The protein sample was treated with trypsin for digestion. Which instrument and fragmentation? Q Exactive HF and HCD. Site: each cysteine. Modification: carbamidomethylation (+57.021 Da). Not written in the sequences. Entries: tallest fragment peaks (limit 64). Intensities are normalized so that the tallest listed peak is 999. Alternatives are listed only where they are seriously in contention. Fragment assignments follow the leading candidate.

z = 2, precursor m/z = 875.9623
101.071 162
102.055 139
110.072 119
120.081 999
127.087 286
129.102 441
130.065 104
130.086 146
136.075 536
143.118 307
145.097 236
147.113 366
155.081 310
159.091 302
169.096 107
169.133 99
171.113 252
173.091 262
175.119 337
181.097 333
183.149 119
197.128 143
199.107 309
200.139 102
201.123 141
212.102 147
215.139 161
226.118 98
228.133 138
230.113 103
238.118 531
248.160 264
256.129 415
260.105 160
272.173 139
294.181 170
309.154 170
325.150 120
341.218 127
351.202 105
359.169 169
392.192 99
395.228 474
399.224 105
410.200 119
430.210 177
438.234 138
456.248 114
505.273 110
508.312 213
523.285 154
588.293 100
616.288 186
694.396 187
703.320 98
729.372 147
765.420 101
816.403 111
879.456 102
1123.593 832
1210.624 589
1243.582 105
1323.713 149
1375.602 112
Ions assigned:
Imm-F 120.081
y9 1123.593
y10 1210.624
internal-GPT-H2O 238.118
y3 395.228
y1-H2O 129.102
internal-GPT 256.129
y1 147.113
internal-PT-H2O 181.097
b2-H2O 155.081
internal-PT 199.107
Imm-W 159.091
y2 248.160
b2 173.091
internal-PT-CO 171.113
a2 145.097
y4 508.312
y5 694.396
internal-PFNAW 616.288
internal-PFNA 430.210
b4-H2O 309.154
internal-PFN 359.169
internal-TL 215.139
b6-H2O 523.285
y11 1323.713
internal-PFNAWI 729.372
b3-H2O 212.102
y1-NH3 130.086
internal-TL-H2O 197.128
internal-LS 201.123
b5-H2O 410.200
internal-PTLS 399.224
b3 230.113
internal-AGP 226.118
Sequence: TAGPTLSPFNAWIFTK
Conf.: near certain, 99%
Calculated monoisotopic mass: 1749.9090 Da | Mass error: +0.6 ppm | Explained intensity: 68% | Backbone bonds with an ion: 10 of 15 | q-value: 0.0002 | Neutral mass: 1749.910 Da | Residues the ladder does not order: T1-A2, P4-T5, P8-A11